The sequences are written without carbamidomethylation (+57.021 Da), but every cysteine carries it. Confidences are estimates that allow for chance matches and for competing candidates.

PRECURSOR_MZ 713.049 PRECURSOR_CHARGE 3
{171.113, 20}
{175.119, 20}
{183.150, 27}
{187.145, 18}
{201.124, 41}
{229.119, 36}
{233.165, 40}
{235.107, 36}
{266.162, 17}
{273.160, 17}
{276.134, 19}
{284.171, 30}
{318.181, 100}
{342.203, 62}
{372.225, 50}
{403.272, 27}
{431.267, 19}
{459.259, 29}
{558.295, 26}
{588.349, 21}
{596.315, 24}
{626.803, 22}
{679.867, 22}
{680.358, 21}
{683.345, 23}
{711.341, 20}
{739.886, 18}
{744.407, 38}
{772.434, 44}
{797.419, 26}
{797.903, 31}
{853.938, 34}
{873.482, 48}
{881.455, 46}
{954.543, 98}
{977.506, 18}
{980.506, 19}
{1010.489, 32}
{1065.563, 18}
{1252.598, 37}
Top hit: LGFILDLLNQEGIDHSPQK
Conf.: high
Not ruled out: none found
Modified residues: none; Molecular formula: C96H153N25O30; Explained intensity: 43%; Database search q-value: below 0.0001; Neutral mass: 2136.125 Da
Assigned peaks:
318.181 b3
342.203 ILD internal
372.225 y3
881.455 y8
1252.598 y11
853.938 y15++
1010.489 y9
459.259 y4
403.272 a4
596.315 y5
683.345 y12++
626.803 y11++
711.341 y6
171.113 b2
431.267 b4
739.886 y13++

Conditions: The sample was digested using trypsin. Fragmentation type: HCD.